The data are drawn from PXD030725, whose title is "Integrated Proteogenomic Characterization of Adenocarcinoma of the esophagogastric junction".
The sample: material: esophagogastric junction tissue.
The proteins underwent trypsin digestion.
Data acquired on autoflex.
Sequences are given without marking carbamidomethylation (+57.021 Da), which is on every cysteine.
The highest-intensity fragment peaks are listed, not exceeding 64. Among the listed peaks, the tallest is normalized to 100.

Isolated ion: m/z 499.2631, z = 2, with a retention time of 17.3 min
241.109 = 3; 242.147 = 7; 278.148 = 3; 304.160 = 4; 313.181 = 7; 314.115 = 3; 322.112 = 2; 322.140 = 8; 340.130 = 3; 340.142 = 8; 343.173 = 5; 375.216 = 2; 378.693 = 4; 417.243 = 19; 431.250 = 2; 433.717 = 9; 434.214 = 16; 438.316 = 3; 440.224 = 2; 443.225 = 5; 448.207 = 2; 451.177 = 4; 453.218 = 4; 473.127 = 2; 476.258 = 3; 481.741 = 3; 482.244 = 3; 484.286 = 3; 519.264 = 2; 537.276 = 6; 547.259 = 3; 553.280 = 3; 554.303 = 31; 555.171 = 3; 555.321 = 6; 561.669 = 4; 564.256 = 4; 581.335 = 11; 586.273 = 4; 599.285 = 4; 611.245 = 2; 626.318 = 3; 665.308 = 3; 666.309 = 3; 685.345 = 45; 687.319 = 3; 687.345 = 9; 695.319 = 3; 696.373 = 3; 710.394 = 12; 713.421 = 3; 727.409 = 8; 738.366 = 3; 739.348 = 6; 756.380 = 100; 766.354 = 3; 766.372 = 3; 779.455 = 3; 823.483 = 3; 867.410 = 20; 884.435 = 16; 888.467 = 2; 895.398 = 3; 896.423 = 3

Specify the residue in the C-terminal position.
Arginine, i.e. R.

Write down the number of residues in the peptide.
It contains 8 residues.

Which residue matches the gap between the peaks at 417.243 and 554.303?
Between the peaks lies a gap of 137.060, matching histidine (H), for which the residue mass is 137.059.

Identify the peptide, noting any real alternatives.
LQAMHLER (0.99)

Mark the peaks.
756.380 (y6), 685.345 (y5), 554.303 (y4), 867.410 (y7-NH3), 417.243 (y3), 434.214 (y7-NH3++), 884.435 (y7), 433.717 (y7-H2O++), 340.142 (int. AMH), 313.181 (b3), 242.147 (b2), 537.276 (y4-NH3), 739.348 (y6-NH3), 343.173 (y5++), 304.160 (y2), 564.256 (b5-NH3), 378.693 (y6++), 738.366 (y6-H2O)

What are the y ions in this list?
y2, y3, y4, y5, y6 and y7.

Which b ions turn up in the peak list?
b2 and b3.

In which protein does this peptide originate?
RNA cytosine C(5)-methyltransferase NSUN2 (NSUN2, Q08J23), residues 401 to 408.

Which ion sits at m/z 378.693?
The ion at m/z 378.693 is y6++, corresponding to the last 6 residues (AMHLER), charge 2+.